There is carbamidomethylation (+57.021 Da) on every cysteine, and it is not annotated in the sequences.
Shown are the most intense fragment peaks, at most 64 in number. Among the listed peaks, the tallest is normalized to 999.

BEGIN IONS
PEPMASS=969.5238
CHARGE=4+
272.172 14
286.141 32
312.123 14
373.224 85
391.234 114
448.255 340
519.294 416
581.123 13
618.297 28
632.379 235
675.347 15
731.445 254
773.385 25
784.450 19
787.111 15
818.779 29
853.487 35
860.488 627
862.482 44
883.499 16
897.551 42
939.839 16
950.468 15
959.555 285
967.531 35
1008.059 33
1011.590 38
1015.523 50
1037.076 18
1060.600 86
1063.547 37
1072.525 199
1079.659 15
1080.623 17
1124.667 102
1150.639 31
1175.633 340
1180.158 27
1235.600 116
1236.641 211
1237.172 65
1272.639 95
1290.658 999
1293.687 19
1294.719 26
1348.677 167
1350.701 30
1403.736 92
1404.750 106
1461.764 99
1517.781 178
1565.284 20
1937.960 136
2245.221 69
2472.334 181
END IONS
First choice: GDLPFKDIEGYLIKKPTVTELNIDDTVEVIAGPFK
Reliability: 0.99
Other contenders: -
Calculated mass: 3874.0656 Da | Share of listed intensity explained: 83% | Protein: Transcription elongation factor Spt5 (nusG, A0A060HBV1) | Organism: Nitrososphaera viennensis
Fragment matches: 286.141 b3; 373.224 y3-H2O; 391.234 y3; 448.255 y4; 519.294 y5; 618.297 b11^2; 632.379 y6; 731.445 y7; 773.385 b7; 860.488 y8; 862.482 b23^3; 959.555 y9; 1008.059 b18^2; 1015.523 b9; 1060.600 y10; 1072.525 b10; 1175.633 y11; 1235.600 b11; 1272.639 y12-H2O; 1290.658 y12; 1348.677 b12; 1403.736 y13; 1404.750 y13 13C; 1461.764 b13; 1517.781 y14; 2245.221 b20; 2472.334 b22

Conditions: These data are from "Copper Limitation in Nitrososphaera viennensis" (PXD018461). The sample under study is from Nitrososphaera viennensis EN76. Conditions of this sample: strain: EN76; material: cells; treatment: copper limitation (TETA chelator); time: 13 days; extract: TRIzol protein extract. Enzymatic digestion was performed using trypsin. The mass spectrometer used for acquisition was Q Exactive Plus. The software merged each recognised isotope cluster into one peak at charge 1.